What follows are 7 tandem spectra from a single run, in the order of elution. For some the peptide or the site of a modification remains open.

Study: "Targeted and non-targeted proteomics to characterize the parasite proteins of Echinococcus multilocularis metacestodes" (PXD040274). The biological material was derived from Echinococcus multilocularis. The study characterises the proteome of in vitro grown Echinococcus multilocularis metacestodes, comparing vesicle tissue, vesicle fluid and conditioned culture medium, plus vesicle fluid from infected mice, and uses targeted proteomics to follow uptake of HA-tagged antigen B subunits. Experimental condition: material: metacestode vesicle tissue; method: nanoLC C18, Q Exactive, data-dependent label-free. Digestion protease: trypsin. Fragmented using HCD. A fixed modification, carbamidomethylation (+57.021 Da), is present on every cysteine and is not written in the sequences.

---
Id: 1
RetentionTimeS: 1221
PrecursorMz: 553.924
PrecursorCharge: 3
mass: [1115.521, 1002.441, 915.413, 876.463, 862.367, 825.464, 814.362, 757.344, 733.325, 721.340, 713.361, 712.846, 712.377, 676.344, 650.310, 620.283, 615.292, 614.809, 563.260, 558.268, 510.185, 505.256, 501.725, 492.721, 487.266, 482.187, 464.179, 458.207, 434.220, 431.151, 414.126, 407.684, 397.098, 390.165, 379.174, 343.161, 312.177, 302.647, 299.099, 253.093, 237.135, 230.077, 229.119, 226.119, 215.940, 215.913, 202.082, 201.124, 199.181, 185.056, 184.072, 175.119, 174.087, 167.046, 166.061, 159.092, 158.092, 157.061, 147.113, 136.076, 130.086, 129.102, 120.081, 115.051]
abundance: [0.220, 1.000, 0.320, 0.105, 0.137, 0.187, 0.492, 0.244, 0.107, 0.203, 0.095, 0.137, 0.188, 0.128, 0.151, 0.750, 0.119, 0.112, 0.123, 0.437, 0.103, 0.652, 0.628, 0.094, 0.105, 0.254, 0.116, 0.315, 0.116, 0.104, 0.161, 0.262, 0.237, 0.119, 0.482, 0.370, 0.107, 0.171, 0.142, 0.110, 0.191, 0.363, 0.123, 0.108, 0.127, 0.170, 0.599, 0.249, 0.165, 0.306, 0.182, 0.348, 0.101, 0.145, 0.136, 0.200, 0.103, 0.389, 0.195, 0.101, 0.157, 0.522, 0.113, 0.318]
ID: SNNDLISTGHDACVR selected as M+1 [confident]
Formula: C65H107N23O26S
Intensity explained: 61%
From protein: Actin interacting protein 1 (EmuJ_000994400, A0A068YBR6)
Annotated peaks:
y1-NH3 158.092
a2 174.087
y1 175.119
b2-H2O 184.072
b2-NH3 185.056
int. IS 201.124
b2 202.082
int. DL 229.119
int. ND 230.077
int. HD 253.093
b3-NH3 299.099
int. NDL 343.161
y6++ 379.174
y7++ 407.684
b4-NH3 414.126
b4 431.151
y3 434.220
y8++ 458.207
y9-H2O++ 492.721
y9++ 501.725
y4 505.256
y10++ 558.268
y11++ 614.809
y5 620.283
y6 757.344
y7 814.362
y8 915.413
y9 1002.441
y10 1115.521

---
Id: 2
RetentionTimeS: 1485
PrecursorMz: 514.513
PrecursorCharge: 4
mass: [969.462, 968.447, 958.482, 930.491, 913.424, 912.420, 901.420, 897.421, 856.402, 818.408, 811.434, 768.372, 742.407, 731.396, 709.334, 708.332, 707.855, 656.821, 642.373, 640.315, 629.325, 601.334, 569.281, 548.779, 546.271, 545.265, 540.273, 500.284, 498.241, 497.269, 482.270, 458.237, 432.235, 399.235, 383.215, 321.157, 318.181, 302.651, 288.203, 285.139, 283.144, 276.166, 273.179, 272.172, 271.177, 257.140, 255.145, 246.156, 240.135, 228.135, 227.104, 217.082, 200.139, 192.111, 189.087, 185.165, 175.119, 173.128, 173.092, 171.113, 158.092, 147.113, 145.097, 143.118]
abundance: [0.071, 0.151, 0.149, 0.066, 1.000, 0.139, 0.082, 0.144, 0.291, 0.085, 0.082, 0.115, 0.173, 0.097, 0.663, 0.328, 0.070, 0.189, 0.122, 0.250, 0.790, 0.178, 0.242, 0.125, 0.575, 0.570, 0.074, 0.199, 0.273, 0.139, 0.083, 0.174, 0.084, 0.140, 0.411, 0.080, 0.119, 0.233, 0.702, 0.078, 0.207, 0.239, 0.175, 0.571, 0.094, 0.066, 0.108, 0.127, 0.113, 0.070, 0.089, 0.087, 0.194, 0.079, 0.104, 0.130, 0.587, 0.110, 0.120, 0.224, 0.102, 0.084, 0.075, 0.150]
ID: RLETEISEKAEQAADHAR selected as M+1 [confident]
Formula: C84H140N28O32
Intensity explained: 36%
From protein: Myosin heavy chain non muscle (EmuJ_000479300, A0A068Y5H6)
Annotated peaks:
y1-NH3 158.092
y1 175.119
y3++ 192.111
y2 246.156
y5++ 285.139
y3 383.215
b3 399.235
b4-H2O 482.270
y4 498.241
b4 500.284
y10-NH3++ 540.273
y10++ 548.779
y5 569.281
a5 601.334
b5 629.325
y6 640.315
y12++ 656.821
b12++ 707.855
b6 742.407
y7 768.372
b7-H2O 811.434
y8 897.421
a8 930.491
b8 958.482
y9 968.447

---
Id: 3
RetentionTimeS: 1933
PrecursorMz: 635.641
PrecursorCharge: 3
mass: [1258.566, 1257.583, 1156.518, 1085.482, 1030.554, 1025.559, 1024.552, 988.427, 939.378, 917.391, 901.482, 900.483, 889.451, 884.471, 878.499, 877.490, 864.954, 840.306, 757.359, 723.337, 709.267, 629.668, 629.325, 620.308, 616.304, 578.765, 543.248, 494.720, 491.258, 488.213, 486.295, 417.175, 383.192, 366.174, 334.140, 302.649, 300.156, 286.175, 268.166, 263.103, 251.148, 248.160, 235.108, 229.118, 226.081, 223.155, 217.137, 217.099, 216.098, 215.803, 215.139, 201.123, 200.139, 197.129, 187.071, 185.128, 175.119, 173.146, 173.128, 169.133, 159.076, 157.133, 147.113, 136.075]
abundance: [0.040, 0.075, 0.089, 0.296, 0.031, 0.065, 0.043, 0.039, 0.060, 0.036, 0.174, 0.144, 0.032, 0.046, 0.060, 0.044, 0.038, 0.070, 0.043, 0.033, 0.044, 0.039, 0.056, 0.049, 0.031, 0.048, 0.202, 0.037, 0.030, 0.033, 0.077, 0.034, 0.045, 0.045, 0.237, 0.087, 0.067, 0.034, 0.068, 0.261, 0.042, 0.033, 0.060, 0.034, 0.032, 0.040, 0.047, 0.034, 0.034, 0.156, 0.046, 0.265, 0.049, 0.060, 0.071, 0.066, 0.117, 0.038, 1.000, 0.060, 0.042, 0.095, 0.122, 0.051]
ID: TVFDALTAPACHENMVK selected as M+1 [confident]
Formula: C82H130N22O26S2
Intensity explained: 63%
From protein: AP-2 complex subunit alpha (EmuJ_001050200, A0A068YKU8)
Annotated peaks:
y1 147.113
int. AL-CO 157.133
int. DA-CO 159.076
a2 173.128
int. AL 185.128
int. DA 187.071
int. LT-H2O 197.129
b2 201.123
int. LT 215.139
int. FD-CO 235.108
int. FD 263.103
int. ALT-H2O 268.166
int. ALT 286.175
int. DAL 300.156
int. FDA 334.140
y4 491.258
y8++ 494.720
y9++ 543.248
y10++ 578.765
y5 620.308
b6-H2O 629.325
int. PACHEN 709.267
y6 757.359
y7 917.391
y8 988.427
y9 1085.482
y10 1156.518
y11 1257.583

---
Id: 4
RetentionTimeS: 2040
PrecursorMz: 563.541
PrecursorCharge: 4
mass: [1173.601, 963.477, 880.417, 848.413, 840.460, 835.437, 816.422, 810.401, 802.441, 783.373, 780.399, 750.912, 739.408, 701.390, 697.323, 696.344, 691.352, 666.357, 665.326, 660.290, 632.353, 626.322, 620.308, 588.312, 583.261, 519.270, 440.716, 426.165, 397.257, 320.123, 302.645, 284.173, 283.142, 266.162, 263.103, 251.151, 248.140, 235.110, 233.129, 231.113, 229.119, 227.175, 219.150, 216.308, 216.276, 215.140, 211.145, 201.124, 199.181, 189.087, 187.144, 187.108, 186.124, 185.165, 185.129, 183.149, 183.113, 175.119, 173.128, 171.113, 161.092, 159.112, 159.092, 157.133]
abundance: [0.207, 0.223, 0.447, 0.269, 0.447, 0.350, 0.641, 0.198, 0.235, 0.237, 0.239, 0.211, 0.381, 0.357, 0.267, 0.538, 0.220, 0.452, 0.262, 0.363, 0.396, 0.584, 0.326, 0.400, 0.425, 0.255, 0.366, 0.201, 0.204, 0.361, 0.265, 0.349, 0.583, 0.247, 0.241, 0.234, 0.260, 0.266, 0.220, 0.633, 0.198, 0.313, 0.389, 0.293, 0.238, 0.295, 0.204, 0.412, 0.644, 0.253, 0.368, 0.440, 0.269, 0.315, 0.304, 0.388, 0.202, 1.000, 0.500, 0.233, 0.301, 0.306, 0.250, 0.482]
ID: QFSSIDVDGKGYITLNDLHK selected as M+1 [fairly confident]
Formula: C100H156N26O33
Intensity explained: 13%
From protein: Glycerol-3-phosphate dehydrogenase (EmuJ_000964600, A0A068YAX8)
Annotated peaks:
a2 248.140
y2-H2O 266.162
y2 284.173
y3 397.257
y5 626.322
y6 739.408
y15-H2O++ 835.437
y7 840.460

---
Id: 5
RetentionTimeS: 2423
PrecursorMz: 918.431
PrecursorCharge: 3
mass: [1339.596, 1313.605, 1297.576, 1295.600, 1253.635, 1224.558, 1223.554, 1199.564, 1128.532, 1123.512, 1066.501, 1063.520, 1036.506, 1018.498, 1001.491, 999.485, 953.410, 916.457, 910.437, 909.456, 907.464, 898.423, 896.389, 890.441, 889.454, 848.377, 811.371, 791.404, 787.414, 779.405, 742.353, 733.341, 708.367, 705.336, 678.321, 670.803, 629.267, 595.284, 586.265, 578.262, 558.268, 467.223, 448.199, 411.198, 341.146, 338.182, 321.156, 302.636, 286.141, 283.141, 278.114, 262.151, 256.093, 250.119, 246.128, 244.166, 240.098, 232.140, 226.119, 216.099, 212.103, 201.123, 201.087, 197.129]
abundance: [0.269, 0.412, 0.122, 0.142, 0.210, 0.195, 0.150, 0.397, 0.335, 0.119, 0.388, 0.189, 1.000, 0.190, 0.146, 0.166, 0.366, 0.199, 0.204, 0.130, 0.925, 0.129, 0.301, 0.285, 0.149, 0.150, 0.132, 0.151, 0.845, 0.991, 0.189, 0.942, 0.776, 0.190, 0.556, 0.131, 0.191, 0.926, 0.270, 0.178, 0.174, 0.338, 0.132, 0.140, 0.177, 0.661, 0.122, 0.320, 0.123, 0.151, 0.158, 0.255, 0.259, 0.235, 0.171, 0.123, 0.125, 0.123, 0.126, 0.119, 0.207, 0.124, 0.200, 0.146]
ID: LGDYHFYGLGTDVNYEQAIQEYR selected as M+2 [confident]
Formula: C125H175N31O40
Intensity explained: 62%
From protein: Protein sel 1 1 (EmuJ_000104800, A0A087VY66)
Annotated peaks:
int. NY-CO 250.119
int. NY 278.114
b3 286.141
y2-NH3 321.156
y2 338.182
int. YHF 448.199
y3 467.223
a5 558.268
y4-NH3 578.262
b5 586.265
y4 595.284
a6 705.336
y5 708.367
b6 733.341
y6 779.405
y7-H2O 889.454
y7-NH3 890.441
b7 896.389
y7 907.464
b8 953.410
y8-H2O 1018.498
y8 1036.506
b9 1066.501
b10 1123.512
y9 1199.564
b11 1224.558
y10-H2O 1295.600
y10 1313.605
b12 1339.596

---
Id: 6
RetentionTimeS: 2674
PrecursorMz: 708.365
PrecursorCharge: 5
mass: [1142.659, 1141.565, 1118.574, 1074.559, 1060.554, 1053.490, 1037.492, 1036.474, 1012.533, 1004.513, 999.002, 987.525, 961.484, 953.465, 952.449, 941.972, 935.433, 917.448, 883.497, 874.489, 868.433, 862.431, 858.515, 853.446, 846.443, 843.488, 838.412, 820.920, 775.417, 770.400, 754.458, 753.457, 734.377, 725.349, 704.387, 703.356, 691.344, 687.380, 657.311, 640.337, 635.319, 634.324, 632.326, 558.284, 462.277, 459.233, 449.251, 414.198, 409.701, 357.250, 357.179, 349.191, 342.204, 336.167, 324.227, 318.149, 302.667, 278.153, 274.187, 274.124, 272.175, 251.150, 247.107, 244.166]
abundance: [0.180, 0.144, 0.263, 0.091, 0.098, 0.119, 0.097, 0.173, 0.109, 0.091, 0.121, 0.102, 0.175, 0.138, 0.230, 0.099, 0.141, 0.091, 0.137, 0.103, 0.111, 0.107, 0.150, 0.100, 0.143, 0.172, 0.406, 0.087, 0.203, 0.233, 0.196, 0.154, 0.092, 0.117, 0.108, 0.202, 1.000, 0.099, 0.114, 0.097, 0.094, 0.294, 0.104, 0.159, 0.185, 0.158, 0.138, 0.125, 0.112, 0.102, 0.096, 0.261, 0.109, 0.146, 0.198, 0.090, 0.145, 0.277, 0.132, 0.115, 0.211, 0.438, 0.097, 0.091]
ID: TPHLPFHEGVFSSNKPLLIGFYTNFGGDIAMK selected as M+3 [fairly confident]
Formula: C166H244N40O44S
Intensity explained: 37%
From protein: Fatty acid amide hydrolase 1 (EmuJ_000743700, A0A068YC55)
Annotated peaks:
y2 278.153
int. PLL 324.227
b3 336.167
y3 349.191
int. GDIA 357.179
b4 449.251
y4 462.277
b10++ 558.284
y6 634.324
y7 691.344
y8 838.412
y9-NH3 935.433
y9 952.449
y10-NH3 1036.474
y10 1053.490

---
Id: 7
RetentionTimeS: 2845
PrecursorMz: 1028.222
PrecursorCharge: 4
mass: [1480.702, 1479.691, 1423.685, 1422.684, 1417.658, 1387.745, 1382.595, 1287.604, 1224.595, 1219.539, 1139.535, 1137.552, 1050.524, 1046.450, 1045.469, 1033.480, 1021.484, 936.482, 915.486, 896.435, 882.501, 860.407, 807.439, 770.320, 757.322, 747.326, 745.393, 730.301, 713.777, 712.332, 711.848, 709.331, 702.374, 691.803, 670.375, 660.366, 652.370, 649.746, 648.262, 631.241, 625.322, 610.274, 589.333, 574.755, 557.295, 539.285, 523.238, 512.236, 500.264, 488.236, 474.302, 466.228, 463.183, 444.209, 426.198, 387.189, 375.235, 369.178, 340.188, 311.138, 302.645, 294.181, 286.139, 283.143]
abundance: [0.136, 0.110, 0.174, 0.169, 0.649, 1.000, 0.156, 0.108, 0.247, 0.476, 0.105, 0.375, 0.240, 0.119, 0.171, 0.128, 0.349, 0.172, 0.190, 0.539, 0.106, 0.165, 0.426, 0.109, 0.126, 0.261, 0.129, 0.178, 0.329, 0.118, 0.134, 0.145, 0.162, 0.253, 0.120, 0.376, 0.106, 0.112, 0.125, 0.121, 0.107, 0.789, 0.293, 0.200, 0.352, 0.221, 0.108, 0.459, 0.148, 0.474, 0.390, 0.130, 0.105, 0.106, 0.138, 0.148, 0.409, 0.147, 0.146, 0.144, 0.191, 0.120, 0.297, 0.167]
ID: VPFSSVQDCQAYMLFYEPLEGDIPDATHPFTSTESK selected as M+3 [tentative]
Annotated peaks:
y13++ 709.331
b7 745.393
b8 860.407
y8 896.435
y19++ 1021.484
y9 1033.480
b11 1219.539
b12 1382.595
y13 1417.658